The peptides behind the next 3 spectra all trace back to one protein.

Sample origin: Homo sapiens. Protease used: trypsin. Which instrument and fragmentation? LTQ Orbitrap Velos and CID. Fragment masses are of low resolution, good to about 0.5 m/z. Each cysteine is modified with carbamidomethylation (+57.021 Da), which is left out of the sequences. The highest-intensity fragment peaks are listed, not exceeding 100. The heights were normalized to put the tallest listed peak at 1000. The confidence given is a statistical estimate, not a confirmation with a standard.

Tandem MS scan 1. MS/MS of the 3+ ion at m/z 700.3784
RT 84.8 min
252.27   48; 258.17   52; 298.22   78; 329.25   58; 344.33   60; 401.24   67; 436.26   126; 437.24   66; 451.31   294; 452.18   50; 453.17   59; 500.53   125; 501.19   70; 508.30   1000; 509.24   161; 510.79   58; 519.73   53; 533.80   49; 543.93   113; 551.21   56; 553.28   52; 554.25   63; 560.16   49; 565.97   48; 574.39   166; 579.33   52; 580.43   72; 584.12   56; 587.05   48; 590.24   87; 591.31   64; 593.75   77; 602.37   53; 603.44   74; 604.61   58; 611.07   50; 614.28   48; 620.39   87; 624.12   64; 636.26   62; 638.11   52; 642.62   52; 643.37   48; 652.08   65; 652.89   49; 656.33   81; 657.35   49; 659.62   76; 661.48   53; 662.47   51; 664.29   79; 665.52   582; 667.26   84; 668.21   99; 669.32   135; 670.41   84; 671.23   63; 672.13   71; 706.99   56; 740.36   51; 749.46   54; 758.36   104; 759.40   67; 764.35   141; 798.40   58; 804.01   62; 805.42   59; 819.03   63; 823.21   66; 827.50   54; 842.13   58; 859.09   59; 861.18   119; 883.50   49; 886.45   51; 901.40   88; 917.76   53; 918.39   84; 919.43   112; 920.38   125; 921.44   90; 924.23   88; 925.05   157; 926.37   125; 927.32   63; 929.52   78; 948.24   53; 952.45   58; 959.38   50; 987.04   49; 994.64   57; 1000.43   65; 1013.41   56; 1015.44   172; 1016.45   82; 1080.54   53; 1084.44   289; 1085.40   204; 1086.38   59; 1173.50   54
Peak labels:
- 590.24: y5
- 758.36: y7 +AP
- 918.39: y8 +C
- 1015.44: y9 +P
- 508.30: y9 2+
- 543.93: y10 2+ +A
- 1173.50: y11 +S
- 926.37: b8
- 1013.41: b9 +S
- 1084.44: b10 +A
- 924.23: b17 2+
- 669.32: y6-H2O
- 740.36: y7-H2O
- 901.40: y8-NH3
- 759.40: y7 isotope
- 927.32: b8 isotope
- 1016.45: y9 isotope
- 1085.40: b10 isotope
Leading candidate: K[Label:13C(6)15N(2)]TYITDPVSAPCAPPLQPK[Label:13C(6)15N(2)]
P(correct): 0.99

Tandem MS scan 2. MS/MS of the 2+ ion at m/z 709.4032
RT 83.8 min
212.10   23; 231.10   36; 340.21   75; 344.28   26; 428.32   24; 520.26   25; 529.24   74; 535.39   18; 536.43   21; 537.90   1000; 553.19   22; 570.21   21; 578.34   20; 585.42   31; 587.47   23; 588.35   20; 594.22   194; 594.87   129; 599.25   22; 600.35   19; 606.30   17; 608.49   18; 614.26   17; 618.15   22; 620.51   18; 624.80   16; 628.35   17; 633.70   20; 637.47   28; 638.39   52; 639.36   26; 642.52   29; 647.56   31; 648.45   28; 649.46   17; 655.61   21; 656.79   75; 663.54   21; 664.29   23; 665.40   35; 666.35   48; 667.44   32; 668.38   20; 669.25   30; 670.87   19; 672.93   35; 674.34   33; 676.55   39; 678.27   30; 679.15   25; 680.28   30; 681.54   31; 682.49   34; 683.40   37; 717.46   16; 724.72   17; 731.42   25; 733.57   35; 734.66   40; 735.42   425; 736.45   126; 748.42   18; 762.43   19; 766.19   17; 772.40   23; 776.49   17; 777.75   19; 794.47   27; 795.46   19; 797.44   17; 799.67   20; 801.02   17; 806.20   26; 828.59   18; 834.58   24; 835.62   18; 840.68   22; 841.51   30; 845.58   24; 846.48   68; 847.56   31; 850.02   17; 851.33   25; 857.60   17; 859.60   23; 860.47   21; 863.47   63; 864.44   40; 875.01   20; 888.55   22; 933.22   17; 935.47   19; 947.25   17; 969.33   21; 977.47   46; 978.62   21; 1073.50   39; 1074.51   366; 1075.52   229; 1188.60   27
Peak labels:
- 428.32: y4
- 638.39: y6 +PL
- 735.42: y7 +P
- 863.47: y8 +Q
- 977.47: y9 +N
- 1074.51: y10 +P
- 537.90: y10 2+
- 594.22: y11 2+ +I
- 231.10: b2 +MV
- 344.28: b3 +I
- 683.40: b6 +PNQ
- 846.48: y8-NH3
- 665.40: b6-H2O
- 666.35: b6-NH3
- 1073.50: b10-H2O
- 639.36: y6 isotope
- 736.45: y7 isotope
- 847.56: y8-NH3 isotope
- 864.44: y8 isotope
- 978.62: y9 isotope
- 1075.52: y10 isotope
Leading candidate: MVIPNQPPLTATK[Label:13C(6)15N(2)]
P(correct): 0.99

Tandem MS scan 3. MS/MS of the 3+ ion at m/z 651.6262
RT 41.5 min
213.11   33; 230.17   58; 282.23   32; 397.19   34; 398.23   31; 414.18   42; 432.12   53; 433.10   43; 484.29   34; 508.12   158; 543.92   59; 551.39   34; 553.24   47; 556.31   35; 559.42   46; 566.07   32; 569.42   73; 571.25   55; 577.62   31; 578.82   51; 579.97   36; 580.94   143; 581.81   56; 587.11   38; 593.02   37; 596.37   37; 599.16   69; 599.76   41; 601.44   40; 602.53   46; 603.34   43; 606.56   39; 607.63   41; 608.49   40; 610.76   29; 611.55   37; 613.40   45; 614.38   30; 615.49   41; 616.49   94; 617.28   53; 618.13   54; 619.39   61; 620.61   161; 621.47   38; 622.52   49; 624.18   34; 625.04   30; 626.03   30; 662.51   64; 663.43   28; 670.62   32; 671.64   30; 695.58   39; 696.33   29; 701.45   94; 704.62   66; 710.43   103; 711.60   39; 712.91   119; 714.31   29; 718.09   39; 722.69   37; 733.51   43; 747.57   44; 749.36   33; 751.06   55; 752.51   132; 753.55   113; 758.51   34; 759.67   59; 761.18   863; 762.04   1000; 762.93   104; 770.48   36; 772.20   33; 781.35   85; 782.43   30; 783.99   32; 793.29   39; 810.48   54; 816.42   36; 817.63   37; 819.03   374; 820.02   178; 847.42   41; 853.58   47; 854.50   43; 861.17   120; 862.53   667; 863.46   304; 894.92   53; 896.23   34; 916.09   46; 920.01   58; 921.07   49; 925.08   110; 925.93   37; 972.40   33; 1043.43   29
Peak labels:
- 556.31: y4
- 847.42: y7 +GHP
- 580.94: y10 2+ +GQQ
- 712.91: y12 2+ +TY
- 761.18: y13 2+ +P
- 508.12: y13 3+
- 819.03: y14 2+ +D
- 862.53: y15 2+ +S
- 230.17: b2 +ND
- 432.12: b4 +SD
- 793.29: b7 +PTY
- 752.51: y13-H2O 2+
Leading candidate: NDSDPTYGQQGHPNTWK[Label:13C(6)15N(2)]
P(correct): 0.99

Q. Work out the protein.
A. Lipoma-preferred partner (LPP, Q93052).

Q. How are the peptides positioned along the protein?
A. MVIPNQPPLTATK (164-176), NDSDPTYGQQGHPNTWK (311-327), KTYITDPVSAPCAPPLQPK (353-371).

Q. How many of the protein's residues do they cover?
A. Covered residues: 49/612 (8%).